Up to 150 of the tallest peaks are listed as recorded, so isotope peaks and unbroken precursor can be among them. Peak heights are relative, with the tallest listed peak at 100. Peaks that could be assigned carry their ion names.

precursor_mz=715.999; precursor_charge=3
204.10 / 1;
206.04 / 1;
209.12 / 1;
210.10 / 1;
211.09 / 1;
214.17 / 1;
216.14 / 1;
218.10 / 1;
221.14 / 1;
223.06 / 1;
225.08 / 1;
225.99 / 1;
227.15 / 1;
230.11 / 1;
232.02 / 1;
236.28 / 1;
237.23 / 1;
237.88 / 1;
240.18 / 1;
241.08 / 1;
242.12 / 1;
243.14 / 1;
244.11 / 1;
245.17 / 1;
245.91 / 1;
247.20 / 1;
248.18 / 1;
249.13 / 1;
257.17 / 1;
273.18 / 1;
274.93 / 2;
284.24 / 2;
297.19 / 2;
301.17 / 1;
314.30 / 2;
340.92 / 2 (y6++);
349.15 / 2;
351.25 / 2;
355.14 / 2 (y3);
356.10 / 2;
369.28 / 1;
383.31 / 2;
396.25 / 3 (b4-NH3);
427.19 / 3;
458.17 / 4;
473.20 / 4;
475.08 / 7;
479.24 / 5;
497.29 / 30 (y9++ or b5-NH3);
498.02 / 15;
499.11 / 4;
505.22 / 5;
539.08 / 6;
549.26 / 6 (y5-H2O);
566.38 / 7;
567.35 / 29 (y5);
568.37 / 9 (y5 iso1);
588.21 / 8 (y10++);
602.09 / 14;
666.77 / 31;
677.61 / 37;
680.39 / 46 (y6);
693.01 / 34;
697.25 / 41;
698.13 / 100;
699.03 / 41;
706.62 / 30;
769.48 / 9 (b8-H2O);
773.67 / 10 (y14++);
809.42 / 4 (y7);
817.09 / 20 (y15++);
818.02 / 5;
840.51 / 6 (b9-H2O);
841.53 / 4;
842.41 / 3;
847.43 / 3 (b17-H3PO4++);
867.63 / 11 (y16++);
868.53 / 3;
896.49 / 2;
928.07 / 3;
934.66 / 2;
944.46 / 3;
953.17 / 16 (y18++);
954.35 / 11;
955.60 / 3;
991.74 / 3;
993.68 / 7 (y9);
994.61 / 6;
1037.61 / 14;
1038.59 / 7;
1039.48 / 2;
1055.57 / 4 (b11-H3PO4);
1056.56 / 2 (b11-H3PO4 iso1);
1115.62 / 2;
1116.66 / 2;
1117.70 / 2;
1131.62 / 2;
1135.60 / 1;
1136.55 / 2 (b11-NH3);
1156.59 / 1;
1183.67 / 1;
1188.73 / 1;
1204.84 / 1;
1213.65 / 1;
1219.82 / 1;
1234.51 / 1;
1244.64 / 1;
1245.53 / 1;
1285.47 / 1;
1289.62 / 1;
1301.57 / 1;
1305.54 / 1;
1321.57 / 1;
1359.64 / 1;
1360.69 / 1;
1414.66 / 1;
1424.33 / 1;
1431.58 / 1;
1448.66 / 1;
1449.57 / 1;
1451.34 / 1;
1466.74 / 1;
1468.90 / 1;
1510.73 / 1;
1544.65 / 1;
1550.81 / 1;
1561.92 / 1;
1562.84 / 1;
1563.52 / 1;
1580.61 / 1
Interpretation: QLGNTSSVANT(+79.97)PSEIPDAHK
Estimated probability: 0.95
Modifications: phosphorylation on T11; Theoretical neutral mass: 2144.9739 Da; Bonds covered: 10 of 19; Protein match: SWI/SNF complex subunit SWI3 (SWI3, P32591); Species: Saccharomyces cerevisiae; Neutral mass: 2144.975 Da

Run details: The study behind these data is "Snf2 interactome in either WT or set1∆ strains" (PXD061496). Origin (species): Saccharomyces cerevisiae. Experimental condition: material: Snf2-GFP affinity purification; extract: GFP nanobody pull-down, in-gel trypsin digest. Enzymatic digestion was performed using trypsin. Note that the instrument was Orbitrap Fusion. Fragment m/z values are accurate only to about 0.5.